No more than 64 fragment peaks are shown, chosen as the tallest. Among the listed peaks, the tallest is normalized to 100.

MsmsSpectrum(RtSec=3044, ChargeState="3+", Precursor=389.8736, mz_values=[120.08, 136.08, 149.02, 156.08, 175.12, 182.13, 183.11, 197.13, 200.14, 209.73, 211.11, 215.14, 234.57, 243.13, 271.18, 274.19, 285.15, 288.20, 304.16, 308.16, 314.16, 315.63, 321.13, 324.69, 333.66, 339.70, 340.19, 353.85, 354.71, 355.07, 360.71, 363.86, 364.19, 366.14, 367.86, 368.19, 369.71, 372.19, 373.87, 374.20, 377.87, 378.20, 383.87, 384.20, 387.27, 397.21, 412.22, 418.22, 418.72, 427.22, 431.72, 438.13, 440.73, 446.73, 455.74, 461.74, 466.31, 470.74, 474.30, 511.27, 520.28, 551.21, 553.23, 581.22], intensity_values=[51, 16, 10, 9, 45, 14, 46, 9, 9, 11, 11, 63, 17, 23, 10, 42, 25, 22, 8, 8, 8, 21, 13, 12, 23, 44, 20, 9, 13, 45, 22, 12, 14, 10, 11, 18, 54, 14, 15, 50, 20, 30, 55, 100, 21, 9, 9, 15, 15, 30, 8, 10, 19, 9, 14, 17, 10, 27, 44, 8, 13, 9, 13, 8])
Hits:
- QVSDLISVLR plus a calcium ion in place of two protons (+37.947 Da), site not determined: strong
Protein match: Probable ATP-dependent RNA helicase DDX5 (DDX5, P17844)
Species: Homo sapiens
Peak assignments:
  175.12 y1
  288.20 y2
  387.27 y3
  474.30 y4
  427.22 y7²⁺
  285.15 y7³⁺
  470.74 y8²⁺
  314.16 y8³⁺
  520.28 y9²⁺
  581.22 b5
  271.18 y2-NH3
  418.22 y7-H2O²⁺
  418.72 y7-NH3²⁺
  461.74 y8-H2O²⁺
  511.27 y9-H2O²⁺
  211.11 b2-NH3
  200.14 a2
  553.23 a5
  383.87 prec-H2O³⁺
  384.20 prec-NH3³⁺

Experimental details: Organism of origin: Homo sapiens. Digestion: trypsin. Tandem mass spectra were obtained on Q Exactive HF by means of HCD fragmentation.